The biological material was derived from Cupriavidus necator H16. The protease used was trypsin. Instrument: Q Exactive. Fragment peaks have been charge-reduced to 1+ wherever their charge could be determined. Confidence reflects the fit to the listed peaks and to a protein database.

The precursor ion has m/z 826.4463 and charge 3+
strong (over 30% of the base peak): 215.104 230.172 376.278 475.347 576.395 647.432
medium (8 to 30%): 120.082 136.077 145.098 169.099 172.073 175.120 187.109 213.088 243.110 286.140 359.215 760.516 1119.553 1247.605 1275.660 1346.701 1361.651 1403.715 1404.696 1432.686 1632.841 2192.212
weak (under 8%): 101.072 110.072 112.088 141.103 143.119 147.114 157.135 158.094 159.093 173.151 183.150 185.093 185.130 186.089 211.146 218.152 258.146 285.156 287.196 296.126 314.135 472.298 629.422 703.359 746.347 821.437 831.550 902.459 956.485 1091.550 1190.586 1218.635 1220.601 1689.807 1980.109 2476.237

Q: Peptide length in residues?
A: 21 amino acid residues.

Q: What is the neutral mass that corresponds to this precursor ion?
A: 2476.317 Da, found by subtracting 1.00728 from the m/z and multiplying the difference by 3.

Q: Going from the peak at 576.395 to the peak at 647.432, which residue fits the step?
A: Here the gap is 71.037, a match for alanine (A) with its residue mass of 71.037.

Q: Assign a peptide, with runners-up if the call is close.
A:
1. VDAPDTFERPIYAGNAIATVK[+229.1629] (99%)

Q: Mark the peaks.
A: 112.088 imm R-17, 120.082 imm F, 136.077 imm Y, 141.103 int AP-28, 157.135 int AI-28, 158.094 int NA-28, 169.099 int AP, 172.073 int GN, 183.150 int PI-28, 185.093 int PD-28, 185.130 int AI, 186.089 int NA, 187.109 a2, 211.146 int PI, 213.088 int PD, 215.104 b2, 230.172 intact tag, 243.110 int AGN, 258.146 a3, 286.140 b3, 296.126 int PDT-18, 314.135 int PDT, 376.278 y1, 475.347 y2, 576.395 y3, 629.422 y4-18, 647.432 y4, 746.347 b7, 760.516 y5, 831.550 y6, 1404.696 b12, 1980.109 y16, 2192.212 y18

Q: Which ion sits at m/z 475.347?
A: At m/z 475.347 the ion is y2, which denotes the last 2 residues (VK), charge 1+.